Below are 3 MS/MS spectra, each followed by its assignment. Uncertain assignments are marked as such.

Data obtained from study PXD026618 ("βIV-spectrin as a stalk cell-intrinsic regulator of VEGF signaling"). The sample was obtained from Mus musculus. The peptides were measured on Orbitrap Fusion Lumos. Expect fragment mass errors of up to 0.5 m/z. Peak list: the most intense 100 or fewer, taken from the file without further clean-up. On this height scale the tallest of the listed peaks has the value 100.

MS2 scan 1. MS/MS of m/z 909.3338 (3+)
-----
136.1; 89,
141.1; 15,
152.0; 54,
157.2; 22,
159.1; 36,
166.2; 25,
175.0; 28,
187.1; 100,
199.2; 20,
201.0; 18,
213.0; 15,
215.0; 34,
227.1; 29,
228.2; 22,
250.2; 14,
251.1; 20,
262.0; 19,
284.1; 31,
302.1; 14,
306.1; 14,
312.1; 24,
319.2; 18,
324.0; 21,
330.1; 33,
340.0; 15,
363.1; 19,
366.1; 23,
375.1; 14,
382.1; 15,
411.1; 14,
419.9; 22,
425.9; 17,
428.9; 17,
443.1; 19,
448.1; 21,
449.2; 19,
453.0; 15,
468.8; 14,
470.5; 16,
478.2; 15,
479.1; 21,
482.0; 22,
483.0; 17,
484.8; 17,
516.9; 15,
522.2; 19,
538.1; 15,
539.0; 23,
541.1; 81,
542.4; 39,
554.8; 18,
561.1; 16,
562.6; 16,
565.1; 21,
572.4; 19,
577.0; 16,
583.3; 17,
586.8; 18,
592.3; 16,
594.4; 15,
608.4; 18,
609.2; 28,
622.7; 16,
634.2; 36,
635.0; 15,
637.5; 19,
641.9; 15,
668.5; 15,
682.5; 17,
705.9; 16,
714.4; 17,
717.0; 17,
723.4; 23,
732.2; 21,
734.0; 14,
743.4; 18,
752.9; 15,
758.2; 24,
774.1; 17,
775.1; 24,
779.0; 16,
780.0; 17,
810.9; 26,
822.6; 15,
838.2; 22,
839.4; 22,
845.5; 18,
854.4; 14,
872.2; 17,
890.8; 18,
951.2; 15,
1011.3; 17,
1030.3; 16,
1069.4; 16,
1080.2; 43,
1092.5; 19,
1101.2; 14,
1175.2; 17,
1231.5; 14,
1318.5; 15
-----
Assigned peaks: 175.0: y1 +R, 319.2: y3 +GS, 448.1: y4 +E, 634.2: y6 +GE, 872.2: y8 +AS(+79.97), 758.2: y14++, 251.1: b2 +IH, 366.1: b3 +D, 479.1: b4 +L, 838.2: b7 +EDD, 541.1: b9++ +LE, 302.1: y3-NH3
Suggested sequence: IHDLEDDLEMSSDAS(+79.97)DAS(+79.97)GEEGSR at M+1 - 60% / IHDLEDDLEMSS(+79.97)DASDAS(+79.97)GEEGSR at M+1 - 20% / IHDLEDDLEMS(+79.97)SDASDAS(+79.97)GEEGSR at M+1 - 10%
The fragments leave the site open.
Observed mass: 2724.980 Da (M+1 peak)

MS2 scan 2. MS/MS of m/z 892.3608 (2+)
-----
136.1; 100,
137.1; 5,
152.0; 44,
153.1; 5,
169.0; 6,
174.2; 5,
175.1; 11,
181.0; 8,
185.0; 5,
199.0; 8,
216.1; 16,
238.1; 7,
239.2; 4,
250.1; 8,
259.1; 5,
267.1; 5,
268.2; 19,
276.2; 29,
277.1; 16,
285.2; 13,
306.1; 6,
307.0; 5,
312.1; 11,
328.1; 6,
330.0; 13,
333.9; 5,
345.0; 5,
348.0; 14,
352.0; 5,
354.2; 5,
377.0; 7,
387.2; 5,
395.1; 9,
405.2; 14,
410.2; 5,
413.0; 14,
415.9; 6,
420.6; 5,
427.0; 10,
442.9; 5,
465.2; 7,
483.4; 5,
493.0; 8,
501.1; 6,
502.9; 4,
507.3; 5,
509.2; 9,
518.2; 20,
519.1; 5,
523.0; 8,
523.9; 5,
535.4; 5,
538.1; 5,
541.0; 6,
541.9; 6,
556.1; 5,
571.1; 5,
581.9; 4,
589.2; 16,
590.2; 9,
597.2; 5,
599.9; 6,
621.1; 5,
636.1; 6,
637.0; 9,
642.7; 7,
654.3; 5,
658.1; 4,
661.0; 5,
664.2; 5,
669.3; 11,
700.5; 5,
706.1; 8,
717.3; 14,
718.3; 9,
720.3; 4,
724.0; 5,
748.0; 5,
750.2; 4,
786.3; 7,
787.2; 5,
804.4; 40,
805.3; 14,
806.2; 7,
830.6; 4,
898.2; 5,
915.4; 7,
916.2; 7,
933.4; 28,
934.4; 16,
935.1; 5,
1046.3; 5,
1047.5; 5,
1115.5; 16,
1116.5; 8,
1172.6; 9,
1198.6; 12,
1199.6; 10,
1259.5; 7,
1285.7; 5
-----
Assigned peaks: 175.1: y1 +R, 276.2: y2 +T, 405.2: y3 +E, 518.2: y4 +L, 589.2: y5 +A, 717.3: y6 +Q, 804.4: y7 +S, 933.4: y8 +E, 216.1: b2 +SQ, 571.1: b5 +S(+79.97)ST, 259.1: y2-NH3, 387.2: y3-H2O, 786.3: y7-H2O, 915.4: y8-H2O, 1115.5: y10-H3PO4, 199.0: b2-NH3, 285.2: b3-H3PO4, 519.1: y4 isotope, 805.3: y7 isotope, 934.4: y8 isotope, 1116.5: y10-H3PO4 isotope
Suggested sequence: SQS(+79.97)STS(+79.97)LESQALETR - 45% / SQS(+79.97)S(+79.97)TSLESQALETR - 25% / SQSS(+79.97)TS(+79.97)LESQALETR - 15% / SQS(+79.97)ST(+79.97)SLESQALETR - 5%
The fragments leave the site open.
Observed mass: 1782.707 Da

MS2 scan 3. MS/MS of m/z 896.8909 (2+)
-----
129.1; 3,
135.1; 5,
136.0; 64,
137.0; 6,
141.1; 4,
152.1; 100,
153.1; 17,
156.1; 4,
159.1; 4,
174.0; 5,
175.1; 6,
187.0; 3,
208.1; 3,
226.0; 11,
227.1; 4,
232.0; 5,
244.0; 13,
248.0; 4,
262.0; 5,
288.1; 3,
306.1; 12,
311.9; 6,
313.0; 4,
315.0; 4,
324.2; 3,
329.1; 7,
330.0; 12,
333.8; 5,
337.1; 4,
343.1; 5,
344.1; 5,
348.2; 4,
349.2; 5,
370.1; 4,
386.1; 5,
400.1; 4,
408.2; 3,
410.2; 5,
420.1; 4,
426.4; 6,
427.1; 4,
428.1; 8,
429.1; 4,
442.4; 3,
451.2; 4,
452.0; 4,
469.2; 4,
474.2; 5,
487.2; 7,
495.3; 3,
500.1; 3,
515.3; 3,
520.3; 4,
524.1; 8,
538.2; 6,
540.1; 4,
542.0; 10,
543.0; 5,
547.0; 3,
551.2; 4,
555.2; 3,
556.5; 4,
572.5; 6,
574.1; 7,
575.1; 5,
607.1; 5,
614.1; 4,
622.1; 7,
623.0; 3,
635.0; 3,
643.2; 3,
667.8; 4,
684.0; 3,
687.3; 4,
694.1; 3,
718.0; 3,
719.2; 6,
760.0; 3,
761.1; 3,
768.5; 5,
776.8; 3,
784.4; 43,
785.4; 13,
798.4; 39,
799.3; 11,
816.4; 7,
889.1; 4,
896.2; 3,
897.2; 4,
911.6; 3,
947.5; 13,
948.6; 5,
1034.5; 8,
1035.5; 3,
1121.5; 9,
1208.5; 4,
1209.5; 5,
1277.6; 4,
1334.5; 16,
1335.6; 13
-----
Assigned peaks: 329.1: y3 +GPR, 687.3: y7, 784.4: y8 +P, 947.5: y9 +Y, 1034.5: y10 +S, 262.0: b3 +SSS, 469.2: y5-H2O, 1277.6: y13-H3PO4, 1334.5: y14-H3PO4, 244.0: b3-H2O, 343.1: b4-H2O, 1121.5: b12-H3PO4 or y11, 136.0: immonium Y, 785.4: y8 isotope, 948.6: y9 isotope, 1035.5: y10 isotope, 1335.6: y14-H3PO4 isotope
Suggested sequence: SSSVGS(+79.97)SSSYPISSAGPR - 80% / SSSVGSS(+79.97)SSYPISSAGPR - 5% / S(+79.97)SSVGSSSSYPISSAGPR - 5%
The fragments leave the site open.
Observed mass: 1791.767 Da